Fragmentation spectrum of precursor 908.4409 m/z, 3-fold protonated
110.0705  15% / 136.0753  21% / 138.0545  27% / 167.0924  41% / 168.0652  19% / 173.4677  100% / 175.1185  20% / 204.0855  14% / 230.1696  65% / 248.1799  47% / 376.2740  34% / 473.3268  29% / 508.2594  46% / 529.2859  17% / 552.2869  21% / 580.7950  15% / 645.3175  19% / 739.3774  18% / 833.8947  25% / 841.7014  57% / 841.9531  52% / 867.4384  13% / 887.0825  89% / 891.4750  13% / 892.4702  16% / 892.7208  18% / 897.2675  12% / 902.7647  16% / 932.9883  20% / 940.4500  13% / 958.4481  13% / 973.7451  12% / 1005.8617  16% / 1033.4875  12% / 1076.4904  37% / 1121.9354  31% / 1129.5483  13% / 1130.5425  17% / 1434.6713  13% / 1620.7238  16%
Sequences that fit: {"[TMT6plex]-TTFTTQH[Carbamidomethyl]GETFEVNWEAPWR": "low, 40%"}
Observed mass: 2722.301 Da
Fragment matches: 175.12 y1 | 529.29 y4 | 958.45 y7 | 1434.67 y11 | 1620.72 y13 | 552.29 b7++ | 580.80 b8++ | 645.32 b9++ | 833.89 b12++ | 940.45 b14++ | 1033.49 b15++ | 891.48 b6-H2O | 902.76 precursor-NH3+++ | 110.07 immonium H | 230.17 cleaved tag

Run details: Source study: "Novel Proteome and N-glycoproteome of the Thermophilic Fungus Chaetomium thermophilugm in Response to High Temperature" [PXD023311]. Origin (species): Thermochaetoides thermophila. The sample: strain: CGMCC 3.17990; material: mycelium; medium: CCM medium; time: 3 days growth; temperature: 30, 50 and 55 °C mixed in one TMT set; fraction: 3. Proteins were subjected to digestion with trypsin. Acquisition details: instrument Q Exactive Plus, fragmentation HCD.